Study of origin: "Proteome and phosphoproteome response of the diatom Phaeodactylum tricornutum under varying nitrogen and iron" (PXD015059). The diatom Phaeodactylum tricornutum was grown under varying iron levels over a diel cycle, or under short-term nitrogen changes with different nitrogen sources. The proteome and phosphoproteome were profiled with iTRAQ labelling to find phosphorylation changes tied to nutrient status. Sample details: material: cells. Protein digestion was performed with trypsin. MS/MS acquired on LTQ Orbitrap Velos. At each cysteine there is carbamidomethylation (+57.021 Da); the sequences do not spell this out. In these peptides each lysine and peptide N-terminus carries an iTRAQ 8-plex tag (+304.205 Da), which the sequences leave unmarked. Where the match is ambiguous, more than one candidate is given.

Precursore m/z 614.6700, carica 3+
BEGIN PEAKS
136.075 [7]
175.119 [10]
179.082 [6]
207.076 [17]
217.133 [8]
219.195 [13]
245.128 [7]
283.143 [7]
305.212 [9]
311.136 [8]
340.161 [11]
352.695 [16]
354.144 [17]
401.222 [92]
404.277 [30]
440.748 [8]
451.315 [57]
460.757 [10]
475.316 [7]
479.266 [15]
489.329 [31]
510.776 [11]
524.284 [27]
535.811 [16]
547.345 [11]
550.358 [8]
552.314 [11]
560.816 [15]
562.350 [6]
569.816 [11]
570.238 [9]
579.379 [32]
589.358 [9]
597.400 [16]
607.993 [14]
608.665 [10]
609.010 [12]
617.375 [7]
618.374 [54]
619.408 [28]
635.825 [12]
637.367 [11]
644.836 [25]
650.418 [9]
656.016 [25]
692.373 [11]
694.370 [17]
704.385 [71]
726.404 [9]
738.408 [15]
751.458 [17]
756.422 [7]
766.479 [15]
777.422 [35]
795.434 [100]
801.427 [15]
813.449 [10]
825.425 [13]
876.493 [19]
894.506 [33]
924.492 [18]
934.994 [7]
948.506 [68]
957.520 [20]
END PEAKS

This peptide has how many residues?
14 residues.

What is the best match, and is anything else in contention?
{"VANDPFVGTLTFTR": "99%"}

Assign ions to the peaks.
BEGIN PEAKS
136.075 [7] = ?
175.119 [10] = y1+
179.082 [6] = ?
207.076 [17] = ?
217.133 [8] = ?
219.195 [13] = ?
245.128 [7] = ?
283.143 [7] = ?
305.212 [9] = whole tag
311.136 [8] = ?
340.161 [11] = ?
352.695 [16] = ?
354.144 [17] = ?
401.222 [92] = ?
404.277 [30] = b1+
440.748 [8] = ?
451.315 [57] = ?
460.757 [10] = ?
475.316 [7] = b2+
479.266 [15] = ?
489.329 [31] = ?
510.776 [11] = ?
524.284 [27] = y4+
535.811 [16] = ?
547.345 [11] = ?
550.358 [8] = ?
552.314 [11] = ?
560.816 [15] = y10-H2O++
562.350 [6] = ?
569.816 [11] = y10++
570.238 [9] = ?
579.379 [32] = ?
589.358 [9] = b3+
597.400 [16] = ?
607.993 [14] = ?
608.665 [10] = prec-H2O+++
609.010 [12] = prec-NH3+++
617.375 [7] = ?
618.374 [54] = ?
619.408 [28] = ?
635.825 [12] = ?
637.367 [11] = y5+
644.836 [25] = ?
650.418 [9] = ?
656.016 [25] = ?
692.373 [11] = ?
694.370 [17] = ?
704.385 [71] = b4+
726.404 [9] = ?
738.408 [15] = y6+
751.458 [17] = ?
756.422 [7] = ?
766.479 [15] = ?
777.422 [35] = y7-H2O+
795.434 [100] = y7+
801.427 [15] = b5+
813.449 [10] = ?
825.425 [13] = ?
876.493 [19] = y8-H2O+
894.506 [33] = y8+
924.492 [18] = ?
934.994 [7] = ?
948.506 [68] = b6+
957.520 [20] = ?
END PEAKS

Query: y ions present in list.
y1, y4, y5, y6, y7, y8 and y10.

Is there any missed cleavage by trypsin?
No missed sites.

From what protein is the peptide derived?
Elongation factor G, mitochondrial (PHATRDRAFT_11189, B7FVU7), residues 344 to 357.

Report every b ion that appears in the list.
b1, b2, b3, b4, b5 and b6.